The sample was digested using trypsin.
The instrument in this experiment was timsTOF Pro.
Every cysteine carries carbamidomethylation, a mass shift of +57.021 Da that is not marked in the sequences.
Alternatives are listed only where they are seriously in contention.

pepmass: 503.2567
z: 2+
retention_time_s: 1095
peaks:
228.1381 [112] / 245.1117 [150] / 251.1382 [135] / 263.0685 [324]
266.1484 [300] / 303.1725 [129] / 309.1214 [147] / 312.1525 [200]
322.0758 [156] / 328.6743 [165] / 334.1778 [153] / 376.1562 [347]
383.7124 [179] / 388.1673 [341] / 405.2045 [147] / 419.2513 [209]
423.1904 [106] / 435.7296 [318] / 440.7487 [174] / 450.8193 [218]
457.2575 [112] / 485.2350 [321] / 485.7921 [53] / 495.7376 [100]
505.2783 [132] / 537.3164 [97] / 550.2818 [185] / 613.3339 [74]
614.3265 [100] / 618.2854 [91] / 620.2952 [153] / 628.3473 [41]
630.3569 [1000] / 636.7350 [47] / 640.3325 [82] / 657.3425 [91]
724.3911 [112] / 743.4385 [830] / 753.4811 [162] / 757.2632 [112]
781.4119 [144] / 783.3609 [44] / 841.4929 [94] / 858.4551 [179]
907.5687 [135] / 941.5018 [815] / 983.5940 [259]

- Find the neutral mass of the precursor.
  Subtract 1.00728 from the m/z and multiply the result by 2: 1004.499 Da.

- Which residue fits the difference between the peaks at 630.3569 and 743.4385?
  A residue mass of 113.0841, that of leucine or isoleucine (L/I), matches the observed gap of 113.0816.

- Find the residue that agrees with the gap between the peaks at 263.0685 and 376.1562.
  Gap: 113.0877 | Match: leucine or isoleucine (L/I) | Residue mass: 113.0841

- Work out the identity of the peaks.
  405.2045: y3 +TER | 630.3569: y5 +KP | 743.4385: y6 +L | 858.4551: y7 +D | 263.0685: b2 +M(+15.99)D | 376.1562: b3 +L | 485.2350: y4-17 | 613.3339: y5-17 | 312.1525: b3-64

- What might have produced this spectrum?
  M(+15.99)DLKPTER 0.90

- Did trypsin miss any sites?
  No, none.